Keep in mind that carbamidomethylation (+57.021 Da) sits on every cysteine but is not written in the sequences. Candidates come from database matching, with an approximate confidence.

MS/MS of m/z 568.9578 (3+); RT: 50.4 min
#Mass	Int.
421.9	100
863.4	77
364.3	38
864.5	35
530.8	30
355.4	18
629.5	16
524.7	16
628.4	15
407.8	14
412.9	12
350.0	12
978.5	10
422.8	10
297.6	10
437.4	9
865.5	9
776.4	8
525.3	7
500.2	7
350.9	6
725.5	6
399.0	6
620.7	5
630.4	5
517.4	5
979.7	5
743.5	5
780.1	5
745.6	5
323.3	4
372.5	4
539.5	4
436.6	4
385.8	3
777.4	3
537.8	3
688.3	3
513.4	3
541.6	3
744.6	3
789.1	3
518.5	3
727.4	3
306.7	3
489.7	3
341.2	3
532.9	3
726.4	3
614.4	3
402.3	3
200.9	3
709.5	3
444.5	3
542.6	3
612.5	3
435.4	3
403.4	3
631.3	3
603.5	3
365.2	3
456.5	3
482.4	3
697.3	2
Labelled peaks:
- 629.5: y5
- 776.4: y6
- 863.4: y7
- 978.5: y8
- 489.7: y8++
- 500.2: b4
- 628.4: b5
- 727.4: b6
- 364.3: b6++
- 421.9: b7++
- 355.4: b6-H2O++
- 412.9: b7-H2O++
- 630.4: y5 isotope
- 777.4: y6 isotope
- 864.5: y7 isotope
- 979.7: y8 isotope
Peptide call: DLRDKVN(deam)SFFSTFK
Probability correct: 0.98
Other candidates: none
Modifications: deamidation on N7
Formula: C78H117N19O24
Calculated monoisotopic mass: 1703.8519 Da
Precursor error: -0.2 ppm
Intensity explained: 59%
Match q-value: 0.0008
Protein match: Apolipoprotein A-IV (APOA4, P06727)
Position in protein: 346-359
Taxon: Homo sapiens
Neutral mass: 1703.852 Da
Residues whose order the peaks leave open: D1-D4, F10-K14

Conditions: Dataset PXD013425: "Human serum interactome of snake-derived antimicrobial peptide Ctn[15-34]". The sample was obtained from Homo sapiens. The sample: material: serum; extract: affinity purification. Protease used: trypsin. Data were collected with CID fragmentation on LTQ Orbitrap Velos. Fragment m/z values are accurate only to about 0.5.